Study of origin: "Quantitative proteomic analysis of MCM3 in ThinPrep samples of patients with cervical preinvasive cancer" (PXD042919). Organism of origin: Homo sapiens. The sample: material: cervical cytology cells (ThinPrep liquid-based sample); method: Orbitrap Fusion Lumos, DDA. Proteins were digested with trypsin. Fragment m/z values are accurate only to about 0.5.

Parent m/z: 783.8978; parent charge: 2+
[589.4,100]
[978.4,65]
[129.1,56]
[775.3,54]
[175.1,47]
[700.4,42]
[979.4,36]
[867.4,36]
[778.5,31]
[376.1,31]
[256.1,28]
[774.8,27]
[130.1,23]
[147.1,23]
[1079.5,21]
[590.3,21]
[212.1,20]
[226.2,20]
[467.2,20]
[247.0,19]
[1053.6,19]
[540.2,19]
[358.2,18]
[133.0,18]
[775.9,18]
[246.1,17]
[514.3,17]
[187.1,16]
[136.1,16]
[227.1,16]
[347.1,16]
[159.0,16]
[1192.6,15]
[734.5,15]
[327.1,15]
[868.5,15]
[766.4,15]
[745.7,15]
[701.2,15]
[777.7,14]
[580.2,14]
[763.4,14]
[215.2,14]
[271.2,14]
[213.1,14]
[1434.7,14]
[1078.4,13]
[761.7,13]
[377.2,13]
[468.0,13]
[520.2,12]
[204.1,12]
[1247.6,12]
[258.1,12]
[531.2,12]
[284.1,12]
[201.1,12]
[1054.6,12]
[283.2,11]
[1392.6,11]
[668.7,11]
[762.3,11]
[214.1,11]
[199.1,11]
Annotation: 175.1: y1 +R; 589.4: y5; 867.4: y7 +YD; 1053.6: y9 +AD; 271.2: b4; 358.2: b5 +S; 514.3: b6 +R; 700.4: b8 +AD; 978.4: b10 +YD; 1079.5: b11 +T; 540.2: b11 2+; 1192.6: b12 +L; 1392.6: b14 +SL; 775.3: p-H2O 2+; 136.1: immonium Y; 590.3: y5 iso1; 701.2: b8 iso1; 868.5: y7 iso1; 979.4: b10 iso1; 1054.6: y9 iso1
Ranked matches: {"GGVGSRADYDTLSLR": "99%"}
Modified residues: none
Chemical formula: C65H107N21O24
Monoisotopic mass: 1565.7798 Da
Mass error: +0.8 ppm
Explained intensity: 44%
Cleavages seen: 8 of 14
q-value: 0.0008
Order not fixed by the main ion series: G1-G4, A7-D8, Y9-D10, S13-L14